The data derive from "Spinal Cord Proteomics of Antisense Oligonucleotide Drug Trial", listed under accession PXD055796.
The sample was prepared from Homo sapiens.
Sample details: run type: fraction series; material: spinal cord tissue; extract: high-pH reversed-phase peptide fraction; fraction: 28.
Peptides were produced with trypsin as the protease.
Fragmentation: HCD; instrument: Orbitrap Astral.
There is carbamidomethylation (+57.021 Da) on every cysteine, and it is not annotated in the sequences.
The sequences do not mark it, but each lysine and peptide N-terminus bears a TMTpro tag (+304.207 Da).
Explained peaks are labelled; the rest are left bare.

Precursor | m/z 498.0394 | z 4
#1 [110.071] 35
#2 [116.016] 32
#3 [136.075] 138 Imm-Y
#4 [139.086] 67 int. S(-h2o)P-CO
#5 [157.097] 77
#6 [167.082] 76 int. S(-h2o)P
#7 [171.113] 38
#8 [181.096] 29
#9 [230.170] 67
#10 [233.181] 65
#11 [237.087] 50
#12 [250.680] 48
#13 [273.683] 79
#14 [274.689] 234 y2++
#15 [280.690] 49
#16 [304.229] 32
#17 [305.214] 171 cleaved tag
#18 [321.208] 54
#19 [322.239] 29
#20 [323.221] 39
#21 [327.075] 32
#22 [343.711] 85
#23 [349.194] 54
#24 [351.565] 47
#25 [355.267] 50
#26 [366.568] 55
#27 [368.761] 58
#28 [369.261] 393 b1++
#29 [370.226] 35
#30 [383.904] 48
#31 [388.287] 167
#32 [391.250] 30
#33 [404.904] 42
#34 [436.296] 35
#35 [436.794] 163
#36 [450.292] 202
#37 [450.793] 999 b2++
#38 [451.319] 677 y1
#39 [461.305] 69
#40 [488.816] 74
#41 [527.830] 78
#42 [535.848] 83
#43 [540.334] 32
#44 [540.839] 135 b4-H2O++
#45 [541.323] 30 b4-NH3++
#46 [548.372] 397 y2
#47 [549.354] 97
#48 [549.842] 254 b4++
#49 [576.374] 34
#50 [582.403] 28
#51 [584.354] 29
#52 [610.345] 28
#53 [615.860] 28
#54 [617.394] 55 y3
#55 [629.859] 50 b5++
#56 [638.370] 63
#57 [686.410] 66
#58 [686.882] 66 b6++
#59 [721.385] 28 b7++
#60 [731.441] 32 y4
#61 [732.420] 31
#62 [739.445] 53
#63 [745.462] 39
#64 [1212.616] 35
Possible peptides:
#1 KYPTCNS(-h2o)PK (fairly confident, 90%)
Modifications: dehydration on S7 | Calculated monoisotopic mass: 1988.1335 Da | Precursor error: -2.5 ppm | Intensity explained: 59% | Organism: Homo sapiens | Precursor neutral mass: 1988.128 Da | Residues whose order the peaks leave open: P3-T4